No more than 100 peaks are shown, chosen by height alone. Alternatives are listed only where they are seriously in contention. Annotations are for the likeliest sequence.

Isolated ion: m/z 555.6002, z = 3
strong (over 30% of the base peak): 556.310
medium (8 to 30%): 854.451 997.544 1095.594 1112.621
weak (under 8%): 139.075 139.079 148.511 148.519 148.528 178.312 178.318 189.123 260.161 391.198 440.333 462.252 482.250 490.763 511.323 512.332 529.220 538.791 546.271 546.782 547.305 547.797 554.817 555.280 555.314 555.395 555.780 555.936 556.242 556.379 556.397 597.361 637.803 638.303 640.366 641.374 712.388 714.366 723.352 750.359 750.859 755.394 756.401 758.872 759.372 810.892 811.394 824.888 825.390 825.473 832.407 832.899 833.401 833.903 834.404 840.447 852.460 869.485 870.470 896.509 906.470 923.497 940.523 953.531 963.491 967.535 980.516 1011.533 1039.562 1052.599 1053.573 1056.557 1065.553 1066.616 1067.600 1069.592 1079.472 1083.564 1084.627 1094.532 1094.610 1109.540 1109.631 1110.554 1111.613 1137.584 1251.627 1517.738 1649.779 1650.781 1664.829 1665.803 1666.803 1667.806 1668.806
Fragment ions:
391.198 y4
1039.562 y10
1137.584 z11
1251.627 z12 +N
637.803 b11 2+
750.359 b14 2+ +PGA
529.220 c4
1079.472 c9
723.352 c13 2+
758.872 c14 2+ +A
832.899 parent 2+
638.303 b11 2+ isotope
750.859 b14 2+ isotope
759.372 c14 2+ isotope
Possible identities:
1) HMENNGLHEIVPGAF - toss-up
Precursor neutral mass: 1663.779 Da

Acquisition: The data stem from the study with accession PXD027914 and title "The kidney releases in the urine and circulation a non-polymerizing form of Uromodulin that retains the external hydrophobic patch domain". The sample analysed here came from Homo sapiens. Sample details: method: Orbitrap Fusion Lumos, chymotrypsin digest, EThcD. The digest was prepared with chymotrypsin. Precursors were fragmented using EThcD.